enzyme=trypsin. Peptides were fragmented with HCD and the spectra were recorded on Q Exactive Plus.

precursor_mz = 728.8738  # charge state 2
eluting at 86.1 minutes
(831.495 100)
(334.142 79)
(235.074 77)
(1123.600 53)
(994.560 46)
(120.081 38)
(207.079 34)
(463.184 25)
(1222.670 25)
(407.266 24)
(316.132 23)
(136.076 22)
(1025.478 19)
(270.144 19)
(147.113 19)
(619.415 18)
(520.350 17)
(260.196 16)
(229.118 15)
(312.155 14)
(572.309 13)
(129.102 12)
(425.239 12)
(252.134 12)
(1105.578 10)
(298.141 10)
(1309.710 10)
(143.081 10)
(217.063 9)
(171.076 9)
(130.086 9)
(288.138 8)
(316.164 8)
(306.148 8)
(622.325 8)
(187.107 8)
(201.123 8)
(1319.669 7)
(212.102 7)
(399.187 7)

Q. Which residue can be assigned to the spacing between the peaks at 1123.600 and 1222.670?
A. The peaks are 99.070 apart, matching valine (V) with residue mass 99.068.

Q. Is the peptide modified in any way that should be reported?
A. Yes, this peptide carries oxidation on M1.

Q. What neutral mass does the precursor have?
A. In daltons, 1455.733, from (m/z − 1.00728) × 2.

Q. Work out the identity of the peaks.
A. 147.11 is y1, 260.20 is y2, 407.27 is y3, 520.35 is y4, 619.42 is y5, 831.50 is y7, 994.56 is y8, 1123.60 is y9, 1222.67 is y10, 1309.71 is y11, 235.07 is b2, 334.14 is b3, 463.18 is b4, 129.10 is y1-H2O, 130.09 is y1-NH3, 171.08 is b2-CH4SO, 217.06 is b2-H2O, 270.14 is b3-CH4SO, 316.13 is b3-H2O, 399.19 is b4-CH4SO, 207.08 is a2, 306.15 is a3, 187.11 is internal-SV, 201.12 is internal-VE-CO, 229.12 is internal-VE, 312.16 is internal-PDV, 425.24 is internal-PDVL, 572.31 is internal-PDVLF, 120.08 is imm(F), 136.08 is imm(Y)

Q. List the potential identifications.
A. M(ox)SVEYPDVLFLK
Conf.: very high, 99%
Other candidates: none

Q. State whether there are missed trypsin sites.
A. Missed sites: 0.

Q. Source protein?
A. Thioredoxin domain-containing protein (AXG93_2528s1030, A0A176WNK5), residues 137 to 148.

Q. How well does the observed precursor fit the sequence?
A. Expected m/z 728.8733; deviation +0.7 ppm.

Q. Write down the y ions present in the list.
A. y1, y2, y3, y4, y5, y7, y8, y9, y10 and y11.